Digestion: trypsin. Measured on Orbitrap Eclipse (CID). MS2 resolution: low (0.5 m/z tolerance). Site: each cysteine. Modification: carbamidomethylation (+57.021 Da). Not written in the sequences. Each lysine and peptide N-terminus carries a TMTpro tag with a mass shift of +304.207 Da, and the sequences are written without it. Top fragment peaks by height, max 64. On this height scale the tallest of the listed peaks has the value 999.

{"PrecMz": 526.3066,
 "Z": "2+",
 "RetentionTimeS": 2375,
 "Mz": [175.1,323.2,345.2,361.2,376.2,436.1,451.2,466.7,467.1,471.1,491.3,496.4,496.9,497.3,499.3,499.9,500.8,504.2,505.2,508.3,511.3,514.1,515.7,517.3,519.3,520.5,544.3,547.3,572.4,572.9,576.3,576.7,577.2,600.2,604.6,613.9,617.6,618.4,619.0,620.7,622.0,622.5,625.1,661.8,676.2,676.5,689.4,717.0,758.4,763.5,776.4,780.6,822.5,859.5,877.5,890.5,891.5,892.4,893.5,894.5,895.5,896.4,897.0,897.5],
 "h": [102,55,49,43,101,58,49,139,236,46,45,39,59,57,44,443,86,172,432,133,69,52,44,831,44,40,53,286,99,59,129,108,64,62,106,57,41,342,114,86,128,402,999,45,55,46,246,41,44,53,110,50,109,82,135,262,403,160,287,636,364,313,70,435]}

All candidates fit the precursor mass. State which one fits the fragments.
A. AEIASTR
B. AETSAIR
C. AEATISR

The answer is A, AEIASTR. Matching the b and y ions to the spectrum gives 9 for A, 6 for B and 7 for C.

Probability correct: 0.99
Peak assignments: y1 = 175.1, y3-H2O = 345.2, b1 = 376.2, b2 = 505.2, precursor-H2O^2+ = 517.3, y5 = 547.3, b3 = 618.4, b4 = 689.4, b5-H2O = 758.4, b5 = 776.4, b6-H2O = 859.5, b6 = 877.5